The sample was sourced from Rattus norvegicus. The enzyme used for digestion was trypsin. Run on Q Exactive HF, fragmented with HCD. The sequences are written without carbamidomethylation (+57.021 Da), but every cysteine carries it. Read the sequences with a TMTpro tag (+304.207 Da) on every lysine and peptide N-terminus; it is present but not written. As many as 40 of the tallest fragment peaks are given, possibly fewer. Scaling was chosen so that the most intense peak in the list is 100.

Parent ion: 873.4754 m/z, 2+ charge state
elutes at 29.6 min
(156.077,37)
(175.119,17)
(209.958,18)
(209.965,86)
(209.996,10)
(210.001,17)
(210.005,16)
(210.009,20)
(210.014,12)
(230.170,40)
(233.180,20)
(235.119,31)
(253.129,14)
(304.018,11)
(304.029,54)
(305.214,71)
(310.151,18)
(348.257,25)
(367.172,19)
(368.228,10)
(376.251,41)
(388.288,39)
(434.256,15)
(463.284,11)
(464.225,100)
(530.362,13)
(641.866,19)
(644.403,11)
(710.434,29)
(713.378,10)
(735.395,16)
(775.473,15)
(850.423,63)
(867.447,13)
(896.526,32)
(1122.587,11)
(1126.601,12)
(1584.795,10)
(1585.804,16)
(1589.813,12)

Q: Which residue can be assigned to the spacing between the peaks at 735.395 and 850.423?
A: The difference is 115.028, which corresponds to aspartate (D), residue mass 115.027.

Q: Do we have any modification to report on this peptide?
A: No, none.

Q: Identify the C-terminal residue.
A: The residue is histidine (H).

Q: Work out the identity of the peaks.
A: [(156.077, "y1"), (235.119, "y2-H2O"), (253.129, "y2"), (305.214, "intact tag"), (310.151, "y3"), (348.257, "a1"), (367.172, "y4"), (376.251, "b1"), (463.284, "b2"), (464.225, "y5"), (641.866, "b7 2+"), (644.403, "int(KPGG)"), (735.395, "b5"), (850.423, "b6"), (896.526, "y6")]

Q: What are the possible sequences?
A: ASGTNDKPGGPH, 99%